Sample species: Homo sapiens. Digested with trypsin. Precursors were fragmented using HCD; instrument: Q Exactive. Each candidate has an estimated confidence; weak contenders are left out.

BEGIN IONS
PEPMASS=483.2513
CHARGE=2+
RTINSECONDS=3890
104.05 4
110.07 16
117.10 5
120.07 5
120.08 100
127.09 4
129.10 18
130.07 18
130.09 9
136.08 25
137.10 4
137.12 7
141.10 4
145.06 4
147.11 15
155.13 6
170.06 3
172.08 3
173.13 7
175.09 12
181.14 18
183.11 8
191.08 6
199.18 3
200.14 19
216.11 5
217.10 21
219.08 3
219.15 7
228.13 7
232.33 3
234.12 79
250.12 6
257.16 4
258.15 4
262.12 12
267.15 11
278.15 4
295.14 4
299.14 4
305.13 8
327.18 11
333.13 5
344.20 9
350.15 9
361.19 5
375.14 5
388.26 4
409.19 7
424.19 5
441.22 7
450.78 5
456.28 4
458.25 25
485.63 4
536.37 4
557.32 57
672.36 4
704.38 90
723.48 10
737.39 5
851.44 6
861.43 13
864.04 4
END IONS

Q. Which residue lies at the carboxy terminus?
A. R, that is, arginine.

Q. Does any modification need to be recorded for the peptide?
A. Yes, record a heavy SILAC label on R7.

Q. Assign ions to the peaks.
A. 120.08: immonium F, 136.08: immonium Y, 181.14: y1, 234.12: a2, 262.12: b2, 267.15: internal FF-CO, 295.14: internal FF, 327.18: y2-NH3, 344.20: y2, 361.19: internal FVN, 409.19: b3, 441.22: y3-NH3, 458.25: y3, 557.32: y4, 704.38: y5, 851.44: y6

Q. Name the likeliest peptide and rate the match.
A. NFFVNYR[Label:13C(6)] (0.99)

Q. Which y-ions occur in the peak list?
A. y1, y2, y3, y4, y5 and y6.

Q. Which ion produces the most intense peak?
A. m/z 120.08 represents immonium F, namely the immonium ion of phenylalanine.

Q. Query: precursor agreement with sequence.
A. The m/z should be 483.2504 in theory, so the error is +1.9 ppm.

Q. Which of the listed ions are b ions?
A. b2 and b3.